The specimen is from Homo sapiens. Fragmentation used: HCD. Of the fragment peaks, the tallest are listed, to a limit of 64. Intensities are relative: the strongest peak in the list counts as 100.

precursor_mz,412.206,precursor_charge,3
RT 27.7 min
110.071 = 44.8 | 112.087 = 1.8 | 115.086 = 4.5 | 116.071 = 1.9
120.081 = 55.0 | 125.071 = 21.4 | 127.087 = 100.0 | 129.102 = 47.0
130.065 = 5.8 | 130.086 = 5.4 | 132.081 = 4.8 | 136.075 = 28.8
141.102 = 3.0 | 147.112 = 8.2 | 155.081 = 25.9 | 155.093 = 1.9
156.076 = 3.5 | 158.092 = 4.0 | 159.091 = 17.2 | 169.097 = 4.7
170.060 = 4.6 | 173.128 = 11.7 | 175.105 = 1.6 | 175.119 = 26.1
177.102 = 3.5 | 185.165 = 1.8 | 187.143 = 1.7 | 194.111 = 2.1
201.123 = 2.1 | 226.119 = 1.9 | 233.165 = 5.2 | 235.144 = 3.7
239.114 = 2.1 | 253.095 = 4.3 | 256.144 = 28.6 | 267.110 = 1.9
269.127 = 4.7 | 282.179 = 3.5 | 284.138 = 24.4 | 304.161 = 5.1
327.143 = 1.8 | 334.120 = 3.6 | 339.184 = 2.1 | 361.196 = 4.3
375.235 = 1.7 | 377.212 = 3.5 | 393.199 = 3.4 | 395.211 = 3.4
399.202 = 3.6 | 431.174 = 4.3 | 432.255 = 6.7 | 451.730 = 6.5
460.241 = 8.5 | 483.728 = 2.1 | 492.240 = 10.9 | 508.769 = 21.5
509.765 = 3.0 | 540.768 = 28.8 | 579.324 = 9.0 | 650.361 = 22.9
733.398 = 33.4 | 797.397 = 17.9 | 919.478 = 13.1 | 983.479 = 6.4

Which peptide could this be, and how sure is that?
GPPWM[Oxidation]AFKER
Probability: 99%

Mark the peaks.
127.09: a2 | 120.08: immonium F | 733.40: y6-CH4SO | 540.77: y8++ | 256.14: int. PW-CO | 175.12: y1 | 155.08: b2 | 284.14: int. PW | 650.36: y5 | 508.77: y8-CH4SO++ | 797.40: y6 | 159.09: immonium W | 919.48: y7-CH4SO | 492.24: y7++ | 579.32: y4 | 460.24: y7-CH4SO++ | 432.26: y3 | 983.48: y7 | 304.16: y2 | 431.17: int. PWM[Oxidation] | 158.09: y1-NH3 | 399.20: y6++ | 334.12: int. WM[Oxidation] | 393.20: y9+++ | 483.73: y7-NH3++ | 112.09: immonium R-NH3